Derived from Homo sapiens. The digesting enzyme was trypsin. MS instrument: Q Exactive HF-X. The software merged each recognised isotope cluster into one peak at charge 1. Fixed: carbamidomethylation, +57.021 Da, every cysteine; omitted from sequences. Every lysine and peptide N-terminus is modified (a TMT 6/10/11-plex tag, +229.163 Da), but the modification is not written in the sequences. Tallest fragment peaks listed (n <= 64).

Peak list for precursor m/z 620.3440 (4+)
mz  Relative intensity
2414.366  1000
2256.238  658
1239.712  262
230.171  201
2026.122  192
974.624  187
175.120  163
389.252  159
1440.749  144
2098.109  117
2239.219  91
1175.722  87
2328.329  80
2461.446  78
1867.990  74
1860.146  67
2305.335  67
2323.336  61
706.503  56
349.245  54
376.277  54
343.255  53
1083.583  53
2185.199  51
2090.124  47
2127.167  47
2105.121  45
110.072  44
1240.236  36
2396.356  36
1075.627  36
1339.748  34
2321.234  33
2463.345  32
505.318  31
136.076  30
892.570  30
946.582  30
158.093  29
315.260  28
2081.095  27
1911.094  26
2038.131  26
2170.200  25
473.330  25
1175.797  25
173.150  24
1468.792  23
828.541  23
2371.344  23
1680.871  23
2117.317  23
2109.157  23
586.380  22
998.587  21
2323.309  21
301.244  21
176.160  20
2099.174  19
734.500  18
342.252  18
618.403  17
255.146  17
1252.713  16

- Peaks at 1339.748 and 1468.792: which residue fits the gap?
  The gap equals 129.044 and corresponds to glutamate (E), which has a residue mass of 129.043.

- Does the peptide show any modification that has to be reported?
  The answer is yes: oxidation on M3.

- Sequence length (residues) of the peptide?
  A total of 14 residues.

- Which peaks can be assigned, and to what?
  175.120 is y1 | 389.252 is y3 | 974.624 is y6 | 1252.713 is y8 | 1339.748 is y9 | 1468.792 is y10 | 734.500 is b2 | 2090.124 is b11 | 158.093 is y1-NH3 | 1680.871 is y12-CH4SO | 2038.131 is y13-CH4SO | 946.582 is b4-CH4SO | 1075.627 is b5-CH4SO | 1440.749 is b8-CH4SO | 1911.094 is b10-CH4SO | 2026.122 is b11-CH4SO | 2127.167 is b12-CH4SO | 349.245 is a1 | 706.503 is a2 | 136.076 is imm Y | 230.171 is whole tag

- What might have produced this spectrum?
  1. FKM[Oxidation]EESYDLKDTLR (firm)

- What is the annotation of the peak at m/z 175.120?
  The identity of the m/z 175.120 peak is y1: the last residue (R), charge 1+.

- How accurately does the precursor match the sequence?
  Theoretical m/z 620.3434; mass error +1.0 ppm.

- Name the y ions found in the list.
  y1, y3, y6, y8, y9 and y10.

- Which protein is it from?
  Serpin B4 (SERPINB4, P48594), residues 287 to 300.